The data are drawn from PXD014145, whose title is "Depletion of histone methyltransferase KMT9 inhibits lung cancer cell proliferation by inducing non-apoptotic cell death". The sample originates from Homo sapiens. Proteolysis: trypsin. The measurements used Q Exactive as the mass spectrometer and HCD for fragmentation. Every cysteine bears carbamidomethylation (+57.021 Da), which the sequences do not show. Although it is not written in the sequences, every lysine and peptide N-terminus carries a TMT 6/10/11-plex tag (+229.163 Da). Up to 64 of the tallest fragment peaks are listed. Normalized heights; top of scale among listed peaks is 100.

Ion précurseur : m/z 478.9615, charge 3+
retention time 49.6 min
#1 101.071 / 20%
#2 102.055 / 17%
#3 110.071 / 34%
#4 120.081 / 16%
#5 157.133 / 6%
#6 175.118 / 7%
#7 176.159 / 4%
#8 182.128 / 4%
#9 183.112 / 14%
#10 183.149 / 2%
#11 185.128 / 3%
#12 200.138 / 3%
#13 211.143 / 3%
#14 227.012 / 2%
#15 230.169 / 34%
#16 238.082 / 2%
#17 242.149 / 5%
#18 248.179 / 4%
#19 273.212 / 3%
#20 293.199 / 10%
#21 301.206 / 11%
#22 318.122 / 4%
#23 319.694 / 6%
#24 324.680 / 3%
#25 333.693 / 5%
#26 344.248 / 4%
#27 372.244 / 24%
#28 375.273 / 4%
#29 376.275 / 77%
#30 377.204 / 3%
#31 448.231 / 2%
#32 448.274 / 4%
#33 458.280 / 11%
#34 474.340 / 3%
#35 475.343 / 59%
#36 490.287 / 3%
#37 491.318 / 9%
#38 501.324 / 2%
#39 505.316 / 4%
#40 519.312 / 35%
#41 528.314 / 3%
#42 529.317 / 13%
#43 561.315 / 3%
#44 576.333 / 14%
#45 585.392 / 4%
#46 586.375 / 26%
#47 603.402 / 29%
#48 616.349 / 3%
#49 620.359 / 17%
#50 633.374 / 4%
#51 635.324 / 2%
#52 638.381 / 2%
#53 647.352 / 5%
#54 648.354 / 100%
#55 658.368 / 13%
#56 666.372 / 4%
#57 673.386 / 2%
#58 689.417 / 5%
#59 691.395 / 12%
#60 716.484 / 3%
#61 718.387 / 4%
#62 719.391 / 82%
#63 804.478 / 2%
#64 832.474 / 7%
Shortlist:
1. AAFEALQVK (prob. 0.99)
Calculated mass: 1433.8648 Da | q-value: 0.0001 | Protein match: E3 ubiquitin-protein ligase LRSAM1 (LRSAM1, Q6UWE0) | Residues: 455-463 | Protein's organism: Homo sapiens | Order taken from the database: none
Fragment annotation:
mz,ion
101.071,Imm-Q
102.055,Imm-E
120.081,Imm-F
157.133,int AL-CO
185.128,int AL
230.169,intact tag
242.149,int LQ
273.212,a1
301.206,b1
344.248,a2
372.244,b2
376.275,y1
475.343,y2
491.318,a3
519.312,b3
585.392,y3-H2O
586.375,y3-NH3
603.402,y3
620.359,a4
648.354,b4
691.395,a5
716.484,y4
719.391,b5
804.478,a6
832.474,b6